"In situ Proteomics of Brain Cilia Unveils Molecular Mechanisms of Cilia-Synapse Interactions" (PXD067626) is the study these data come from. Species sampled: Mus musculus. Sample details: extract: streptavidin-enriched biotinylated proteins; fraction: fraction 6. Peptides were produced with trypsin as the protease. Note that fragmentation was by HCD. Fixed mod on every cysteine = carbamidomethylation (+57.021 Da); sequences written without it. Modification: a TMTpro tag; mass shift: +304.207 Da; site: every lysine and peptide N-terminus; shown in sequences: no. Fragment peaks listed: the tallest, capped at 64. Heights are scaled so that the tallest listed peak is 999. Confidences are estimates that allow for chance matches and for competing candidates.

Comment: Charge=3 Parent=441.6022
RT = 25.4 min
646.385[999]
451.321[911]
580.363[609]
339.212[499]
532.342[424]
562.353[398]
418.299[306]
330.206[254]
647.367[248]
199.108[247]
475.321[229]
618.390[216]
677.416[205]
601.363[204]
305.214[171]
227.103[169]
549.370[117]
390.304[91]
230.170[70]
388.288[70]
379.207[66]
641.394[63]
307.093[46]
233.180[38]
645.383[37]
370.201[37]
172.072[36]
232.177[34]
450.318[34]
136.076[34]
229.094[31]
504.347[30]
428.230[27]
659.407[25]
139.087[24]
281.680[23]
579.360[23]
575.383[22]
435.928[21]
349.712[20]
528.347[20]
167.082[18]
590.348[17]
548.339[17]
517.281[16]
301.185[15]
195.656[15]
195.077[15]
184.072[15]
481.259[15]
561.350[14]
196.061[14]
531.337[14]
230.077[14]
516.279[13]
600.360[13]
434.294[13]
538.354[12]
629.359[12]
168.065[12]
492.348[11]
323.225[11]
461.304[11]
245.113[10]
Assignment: LGGNPEK
Posterior probability: 0.99
PTMs: only the fixed ones; Elemental formula: C46[13C]14H101N11[15N]4O17; Monoisotopic mass: 1321.7851 Da; Matched intensity: 80%; Bond coverage: 6 of 6; Protein match: Cytoplasmic aconitate hydratase (Aco1, P28271); Taxon: Mus musculus; Neutral mass: 1321.785 Da; Residues whose order the peaks leave open: none
Interpreted peaks:
646.385[999] [b4]
451.321[911] [y1]
580.363[609] [y2]
339.212[499] [y3^2]
532.342[424] [b3]
562.353[398] [y2-H2O]
418.299[306] [b1]
330.206[254] [y3-H2O^2]
647.367[248] [?]
199.108[247] [PE-CO internal]
475.321[229] [b2]
618.390[216] [a4]
677.416[205] [y3]
601.363[204] [?]
305.214[171] [intact tag]
227.103[169] [PE internal]
549.370[117] [?]
390.304[91] [a1]
230.170[70] [?]
388.288[70] [?]
379.207[66] [?]
641.394[63] [?]
307.093[46] [?]
233.180[38] [?]
645.383[37] [?]
370.201[37] [?]
172.072[36] [GN internal]
232.177[34] [?]
450.318[34] [?]
136.076[34] [?]
229.094[31] [GGN internal]
504.347[30] [a3]
428.230[27] [?]
659.407[25] [y3-H2O]
139.087[24] [?]
281.680[23] [y2-H2O^2]
579.360[23] [?]
575.383[22] [?]
435.928[21] [prec-NH3^3]
349.712[20] [?]
528.347[20] [?]
167.082[18] [?]
590.348[17] [?]
548.339[17] [?]
517.281[16] [?]
301.185[15] [?]
195.656[15] [?]
195.077[15] [?]
184.072[15] [?]
481.259[15] [?]
561.350[14] [?]
196.061[14] [?]
531.337[14] [?]
230.077[14] [?]
516.279[13] [?]
600.360[13] [?]
434.294[13] [y1-NH3]
538.354[12] [?]
629.359[12] [b4-NH3]
168.065[12] [?]
492.348[11] [?]
323.225[11] [?]
461.304[11] [?]
245.113[10] [?]